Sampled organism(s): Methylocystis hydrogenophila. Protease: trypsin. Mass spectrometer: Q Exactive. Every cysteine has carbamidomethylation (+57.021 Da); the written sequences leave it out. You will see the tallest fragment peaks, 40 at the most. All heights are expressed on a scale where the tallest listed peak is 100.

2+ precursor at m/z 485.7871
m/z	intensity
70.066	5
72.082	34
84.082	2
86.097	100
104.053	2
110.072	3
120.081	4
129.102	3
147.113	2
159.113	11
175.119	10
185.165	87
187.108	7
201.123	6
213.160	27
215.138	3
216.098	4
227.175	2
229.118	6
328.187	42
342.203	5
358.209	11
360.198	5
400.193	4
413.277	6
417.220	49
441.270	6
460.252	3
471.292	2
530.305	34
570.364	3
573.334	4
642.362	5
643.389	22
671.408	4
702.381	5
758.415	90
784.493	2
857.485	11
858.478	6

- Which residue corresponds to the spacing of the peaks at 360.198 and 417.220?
  Delta = 57.022; match: glycine (G) (residue mass 57.021).

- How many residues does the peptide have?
  Residue count: 9.

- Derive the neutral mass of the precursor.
  (m/z − 1.00728) × 2 = 969.560 Da.

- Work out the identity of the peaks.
  175.119: y1, 360.198: y3, 417.220: y4, 530.305: y5, 643.389: y6, 758.415: y7, 857.485: y8, 213.160: b2, 328.187: b3, 441.270: b4, 400.193: y4-NH3, 185.165: a2, 413.277: a4, 201.123: internal DL-CO, 227.175: internal LI, 229.118: internal DL, 342.203: internal DLI, 72.082: imm V, 86.097: imm L/I

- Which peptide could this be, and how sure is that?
  LVDLIGGQR
How sure: 99%

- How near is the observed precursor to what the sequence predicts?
  Using the theoretical m/z of 485.7876, one obtains an error of -1.1 ppm.

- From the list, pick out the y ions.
  y1, y3, y4, y5, y6, y7 and y8.